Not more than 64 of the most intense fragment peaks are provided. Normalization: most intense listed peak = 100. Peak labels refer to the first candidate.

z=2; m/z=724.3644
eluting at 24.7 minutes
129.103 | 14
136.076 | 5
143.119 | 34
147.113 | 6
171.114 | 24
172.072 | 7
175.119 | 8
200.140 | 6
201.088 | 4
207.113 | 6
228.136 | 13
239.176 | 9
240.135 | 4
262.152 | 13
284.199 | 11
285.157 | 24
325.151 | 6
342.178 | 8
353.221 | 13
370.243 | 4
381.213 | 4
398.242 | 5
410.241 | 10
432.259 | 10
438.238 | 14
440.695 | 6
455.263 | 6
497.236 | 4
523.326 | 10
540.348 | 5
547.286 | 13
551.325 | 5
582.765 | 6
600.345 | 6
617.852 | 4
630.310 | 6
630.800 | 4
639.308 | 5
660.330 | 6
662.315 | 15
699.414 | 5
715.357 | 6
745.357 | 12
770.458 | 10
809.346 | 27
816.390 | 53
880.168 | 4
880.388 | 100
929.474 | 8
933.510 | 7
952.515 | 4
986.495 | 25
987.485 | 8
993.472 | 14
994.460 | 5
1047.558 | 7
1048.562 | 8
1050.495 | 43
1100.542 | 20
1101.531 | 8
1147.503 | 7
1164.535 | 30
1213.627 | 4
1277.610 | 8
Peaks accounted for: y(1) (175.12), y(2) (262.15), y(4) (432.26), y(5) (547.29), y(6) (662.32), y(7) (809.35), y(8) (880.39), y(8)++ (440.70), y(9) (993.47), y(9)++ (497.24), y(10) (1050.50), y(11) (1164.54), y(11)++ (582.77), y(12) (1277.61), y(12)++ (639.31), b(2) (171.11), b(3) (284.20), b(4) (398.24), b(5) (455.26), y(8)-CH4SO (816.39), y(9)-CH4SO (929.47), y(10)-CH4SO (986.50), y(11)-CH4SO (1100.54), y(11)-NH3 (1147.50), y(12)-CH4SO (1213.63), y(12)-H2O++ (630.31), y(12)-NH3++ (630.80), b(4)-NH3 (381.21), b(5)-NH3 (438.24), b(6)-NH3 (551.33), a(2) (143.12), a(4) (370.24), parent-H2O++ (715.36), NG internal (172.07), LN-CO internal (200.14), LN internal (228.14), LNG internal (285.16)
Suggested sequence: GILNGIAM[Oxidation]DDAVSR
How sure: high
Modified residues: oxidation on M8
Mass error: +0.4 ppm
Intensity explained: 75%
Bond coverage: 11 of 13
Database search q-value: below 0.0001
Protein: Mannose-1-phosphate guanyltransferase (DEACI_2049, A0A8S0WA67)
Species: Acididesulfobacillus acetoxydans
Measured neutral mass: 1446.714 Da
Further peaks fit a co-eluting peptide: TGAGLNYAVAGSLPR (2+, m/z 723.89): y(6) (600.35), y(7) (699.41), y(8) (770.46), y(10) (1047.56)

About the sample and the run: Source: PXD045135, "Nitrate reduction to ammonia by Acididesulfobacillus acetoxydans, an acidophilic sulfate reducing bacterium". The sample analysed here came from Acididesulfobacillus acetoxydans. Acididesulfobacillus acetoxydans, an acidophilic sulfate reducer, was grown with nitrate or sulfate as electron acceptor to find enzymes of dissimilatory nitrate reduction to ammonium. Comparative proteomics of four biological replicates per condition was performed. Recorded for this sample: strain: DSM 29876; material: cells; medium: anoxic basal medium with glycerol and yeast extract; time: mid-exponential phase; treatment: nitrate as electron acceptor (20 mM nitrate). Cleavage enzyme: trypsin. Precursors were fragmented using HCD; instrument: Orbitrap Exploris 480.